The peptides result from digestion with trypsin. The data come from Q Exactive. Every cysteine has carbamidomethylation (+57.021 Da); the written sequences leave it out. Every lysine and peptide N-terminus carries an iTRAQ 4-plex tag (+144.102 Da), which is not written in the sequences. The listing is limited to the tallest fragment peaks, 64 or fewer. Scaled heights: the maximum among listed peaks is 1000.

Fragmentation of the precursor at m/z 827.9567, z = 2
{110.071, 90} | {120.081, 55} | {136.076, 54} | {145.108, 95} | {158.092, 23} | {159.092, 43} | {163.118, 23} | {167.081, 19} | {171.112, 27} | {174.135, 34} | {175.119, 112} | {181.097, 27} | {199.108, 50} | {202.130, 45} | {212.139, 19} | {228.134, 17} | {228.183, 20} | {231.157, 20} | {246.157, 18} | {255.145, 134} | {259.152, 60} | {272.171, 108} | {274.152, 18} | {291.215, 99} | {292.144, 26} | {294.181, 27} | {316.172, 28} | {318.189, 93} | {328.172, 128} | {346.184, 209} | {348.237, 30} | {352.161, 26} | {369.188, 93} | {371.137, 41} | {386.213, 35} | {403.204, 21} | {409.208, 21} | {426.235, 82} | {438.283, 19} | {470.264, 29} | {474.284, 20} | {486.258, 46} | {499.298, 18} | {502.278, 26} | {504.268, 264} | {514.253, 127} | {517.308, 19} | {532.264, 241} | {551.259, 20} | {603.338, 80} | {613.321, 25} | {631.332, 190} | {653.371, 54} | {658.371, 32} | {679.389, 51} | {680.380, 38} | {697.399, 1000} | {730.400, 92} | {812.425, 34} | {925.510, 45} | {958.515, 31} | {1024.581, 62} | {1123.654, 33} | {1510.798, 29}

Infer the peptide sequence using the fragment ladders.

The precursor has m/z 827.9567 and charge 2+, which gives a neutral mass of 1653.899 Da.

y ions read from the C-terminal end; the starting point is water plus a proton (19.018):
y1 175.119: +156.101 = R
y2 272.171: +97.052 = P
y3 386.213: +114.042 = N
y4 499.298: +113.085 = L/I
y6 697.399: +198.101 = possibly P + T
y7 812.425: +115.026 = D
y8 925.510: +113.085 = L/I
y9 1024.581: +99.071 = V
y10 1123.654: +99.073 = V
From the last y ion to the whole peptide (MH+): 531.25 = an unread stretch

Take a proton (1.007) as the start and read the b series from the N-terminus:
b1 202.130: +201.123 = G with the terminal +144.10
b2 259.152: +57.022 = G
b3 346.184: +87.032 = S
b4 532.264: +186.080 = W
b5 631.332: +99.068 = V
b6 730.400: +99.068 = V
b8 958.515: +228.115 = possibly D + L/I, or E + V

Reading, N- to C-terminus: GGSWVVLD[198.101 Da]LNPR (unresolved stretches are given as masses). Any L could be I.

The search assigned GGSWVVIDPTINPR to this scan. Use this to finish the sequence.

Gap 198.101 -> PT (198.100)
Its calculated mass is 1653.896 Da, and the precursor gives 1653.899.

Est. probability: 99%
Fragment matches:
697.399 y6
504.268 a4
532.264 b4
346.184 b3
631.332 b5
255.145 y2-NH3
328.172 b3-H2O
514.253 b4-H2O
175.119 y1
272.171 y2
145.108 tag ion
369.188 y3-NH3
318.189 a3
730.400 b6
426.235 int(PTIN)
603.338 a5
1024.581 y9
259.152 b2
679.389 y6-H2O
199.108 int(PT)
202.130 b1
925.510 y8
159.092 Imm-W
386.213 y3
174.135 a1
812.425 y7
1123.654 y10
958.515 b8
171.112 int(PT-CO)
181.097 int(PT-H2O)
613.321 b5-H2O
158.092 y1-NH3
231.157 a2
499.298 y4
228.134 int(IN)